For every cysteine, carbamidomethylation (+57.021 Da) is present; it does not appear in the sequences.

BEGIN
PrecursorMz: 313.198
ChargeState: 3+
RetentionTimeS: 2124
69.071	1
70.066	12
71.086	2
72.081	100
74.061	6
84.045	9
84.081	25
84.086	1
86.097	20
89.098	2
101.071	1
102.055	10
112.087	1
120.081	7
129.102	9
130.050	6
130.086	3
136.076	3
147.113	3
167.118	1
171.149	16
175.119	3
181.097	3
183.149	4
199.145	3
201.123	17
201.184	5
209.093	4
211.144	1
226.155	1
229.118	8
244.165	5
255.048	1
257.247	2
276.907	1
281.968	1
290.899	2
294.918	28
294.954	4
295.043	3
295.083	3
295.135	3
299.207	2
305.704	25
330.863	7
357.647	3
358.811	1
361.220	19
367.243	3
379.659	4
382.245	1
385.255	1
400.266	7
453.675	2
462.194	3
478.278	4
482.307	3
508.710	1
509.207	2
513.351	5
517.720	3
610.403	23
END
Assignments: 147.11 [y1 +K]; 74.06 [y1++]; 244.17 [y2 +P]; 400.27 [y3 +R]; 513.35 [y4 +I]; 610.40 [y5 +P]; 305.70 [y5++]; 199.15 [b2 +VV]; 129.10 [y1-H2O]; 130.09 [y1-NH3]; 226.16 [y2-H2O]; 361.22 [y6-H2O++]; 171.15 [a2]; 183.15 [internal-PI-CO]; 201.12 [internal-VE-CO]; 211.14 [internal-PI]; 229.12 [internal-VE]; 367.24 [internal-PIR]; 70.07 [immonium P]; 72.08 [immonium V]; 84.05 [immonium E-H2O]; 84.08 [immonium K-NH3]; 86.10 [immonium L/I]; 102.06 [immonium E]; 112.09 [immonium R-NH3]
Likeliest peptide: VVEPIRPK
Reliability: secure
Mods: none
Molecular formula: C43H76N12O11
Calculated mass: 936.5757 Da
Share of listed intensity explained: 73%
Order not shown by the fragments: none

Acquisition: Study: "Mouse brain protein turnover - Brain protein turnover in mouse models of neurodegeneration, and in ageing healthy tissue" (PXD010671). Source organism: Mus musculus. Recorded for this sample: medium: heavy lysine (13C6-lysine) diet. Digestion enzyme: trypsin. MS/MS on Q Exactive, fragmentation by HCD.